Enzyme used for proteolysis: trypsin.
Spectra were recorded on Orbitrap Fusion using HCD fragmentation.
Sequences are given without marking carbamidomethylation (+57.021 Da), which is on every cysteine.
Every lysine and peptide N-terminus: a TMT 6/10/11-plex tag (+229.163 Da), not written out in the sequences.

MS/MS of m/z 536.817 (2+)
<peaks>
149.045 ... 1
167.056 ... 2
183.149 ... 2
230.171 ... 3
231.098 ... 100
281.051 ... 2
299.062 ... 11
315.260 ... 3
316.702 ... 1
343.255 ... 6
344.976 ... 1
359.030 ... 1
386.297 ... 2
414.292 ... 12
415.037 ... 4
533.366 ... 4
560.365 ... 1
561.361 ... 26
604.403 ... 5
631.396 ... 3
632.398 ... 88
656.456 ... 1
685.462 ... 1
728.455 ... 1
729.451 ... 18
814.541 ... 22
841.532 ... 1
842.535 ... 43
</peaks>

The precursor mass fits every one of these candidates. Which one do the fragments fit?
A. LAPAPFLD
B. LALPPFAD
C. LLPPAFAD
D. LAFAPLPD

Answer: D
Series b and y, matched ions: 2 for A, 2 for B, 1 for C and 7 for D.

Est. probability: 0.99
Fragment ions:
y2: 231.098
b1: 343.255
b2: 414.292
b3: 561.361
b4: 632.398
b5: 729.451
b6: 842.535
a1: 315.260
a2: 386.297
a3: 533.366
a4: 604.403
a6: 814.541
whole tag: 230.171